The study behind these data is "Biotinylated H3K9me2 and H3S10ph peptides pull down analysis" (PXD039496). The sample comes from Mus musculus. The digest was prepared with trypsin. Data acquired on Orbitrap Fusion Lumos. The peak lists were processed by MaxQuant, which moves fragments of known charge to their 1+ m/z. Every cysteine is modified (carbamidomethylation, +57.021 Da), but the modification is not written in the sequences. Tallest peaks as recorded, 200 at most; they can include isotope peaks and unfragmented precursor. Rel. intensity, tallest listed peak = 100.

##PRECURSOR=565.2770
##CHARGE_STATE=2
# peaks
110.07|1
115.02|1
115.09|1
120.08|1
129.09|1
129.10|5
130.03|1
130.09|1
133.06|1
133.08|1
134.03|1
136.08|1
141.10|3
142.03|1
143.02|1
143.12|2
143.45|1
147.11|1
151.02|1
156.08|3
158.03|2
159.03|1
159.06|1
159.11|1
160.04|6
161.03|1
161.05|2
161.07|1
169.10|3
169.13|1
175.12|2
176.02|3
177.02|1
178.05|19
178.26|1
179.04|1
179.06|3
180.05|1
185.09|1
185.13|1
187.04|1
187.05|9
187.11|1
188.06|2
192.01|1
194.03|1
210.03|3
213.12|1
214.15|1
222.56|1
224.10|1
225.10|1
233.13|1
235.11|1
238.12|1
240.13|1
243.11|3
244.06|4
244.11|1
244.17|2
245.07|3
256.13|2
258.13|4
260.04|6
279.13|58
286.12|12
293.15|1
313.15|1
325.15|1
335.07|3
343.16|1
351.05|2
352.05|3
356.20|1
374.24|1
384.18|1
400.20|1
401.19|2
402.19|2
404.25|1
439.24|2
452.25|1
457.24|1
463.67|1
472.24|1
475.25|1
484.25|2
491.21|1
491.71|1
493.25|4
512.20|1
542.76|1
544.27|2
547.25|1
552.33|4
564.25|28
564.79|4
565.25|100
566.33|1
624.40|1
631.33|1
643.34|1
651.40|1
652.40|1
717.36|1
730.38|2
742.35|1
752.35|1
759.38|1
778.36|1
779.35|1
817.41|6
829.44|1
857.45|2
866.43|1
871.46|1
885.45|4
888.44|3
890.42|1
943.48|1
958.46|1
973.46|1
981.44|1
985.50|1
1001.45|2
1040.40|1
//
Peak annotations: 156.08 (y1 +H); 243.11 (y2 +S); 356.20 (y3 +L); 457.24 (y4 +T); 544.27 (y5 +S); 643.34 (y6 +V); 730.38 (y7 +S); 817.41 (y8 +S); 888.44 (y9 +A); 985.50 (y10 +P); 493.25 (y10^2); 313.15 (b4); 225.10 (y2-H2O); 400.20 (y8-H2O^2); 484.25 (y10-H2O^2); 224.10 (b3-H2O); 110.07 (immonium H); 244.11 (y2 13C)
Match: GSPASSVSTLSH
Confidence in the match: 90%
Next best: nothing close
Modified residues: none
Chemical formula: C46H76N14O19
Theoretical neutral mass: 1128.5411 Da
Bonds covered: 10 of 11
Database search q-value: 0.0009
Protein match: Midasin (Mdn1, A2ANY6)
Species: Mus musculus
Observed mass: 1128.539 Da
Termini: one end was not made by the enzyme
Order not fixed by the main ion series: G1-S2